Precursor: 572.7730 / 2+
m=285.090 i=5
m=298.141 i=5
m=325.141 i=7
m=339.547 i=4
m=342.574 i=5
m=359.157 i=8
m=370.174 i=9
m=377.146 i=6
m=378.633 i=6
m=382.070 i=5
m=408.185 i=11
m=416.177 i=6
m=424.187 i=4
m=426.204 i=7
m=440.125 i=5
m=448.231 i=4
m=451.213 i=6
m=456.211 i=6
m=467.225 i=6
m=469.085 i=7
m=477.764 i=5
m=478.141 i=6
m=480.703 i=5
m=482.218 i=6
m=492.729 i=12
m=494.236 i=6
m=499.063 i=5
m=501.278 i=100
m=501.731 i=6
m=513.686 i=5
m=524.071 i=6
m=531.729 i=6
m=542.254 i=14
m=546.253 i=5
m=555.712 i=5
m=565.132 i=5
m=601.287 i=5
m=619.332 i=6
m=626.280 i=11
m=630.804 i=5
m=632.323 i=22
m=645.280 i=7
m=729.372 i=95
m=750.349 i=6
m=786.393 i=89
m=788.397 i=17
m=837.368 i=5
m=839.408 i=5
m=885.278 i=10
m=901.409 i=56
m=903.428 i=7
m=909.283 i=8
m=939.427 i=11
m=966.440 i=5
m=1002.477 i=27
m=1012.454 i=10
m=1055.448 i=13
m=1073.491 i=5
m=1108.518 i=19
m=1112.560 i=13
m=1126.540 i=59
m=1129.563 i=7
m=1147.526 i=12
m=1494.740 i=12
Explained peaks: {"b4": 359.157, "b5": 416.177, "y8++": 451.213, "y9-H2O++": 492.729, "y4": 501.278, "y9++": 501.731, "y5": 632.323, "y6": 729.372, "y7": 786.393, "y8": 901.409, "y9": 1002.477, "y10": 1073.491}
Match: AATDGPMPQTR
Posterior probability: 99%
Formula: C46H77N15O17S | Theoretical neutral mass: 1143.5343 Da | Explained intensity: 50% | Bond coverage: 7 of 10 | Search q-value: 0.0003 | Organism: Flavobacterium johnsoniae | Neutral mass: 1143.531 Da | Cleavage: one end was not made by the enzyme | Order not fixed by the main ion series: P8-R11

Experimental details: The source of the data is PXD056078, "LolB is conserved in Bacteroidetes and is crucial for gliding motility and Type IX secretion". Organism: Flavobacterium johnsoniae. Proteins were proteolysed with trypsin. MS used: timsTOF Pro.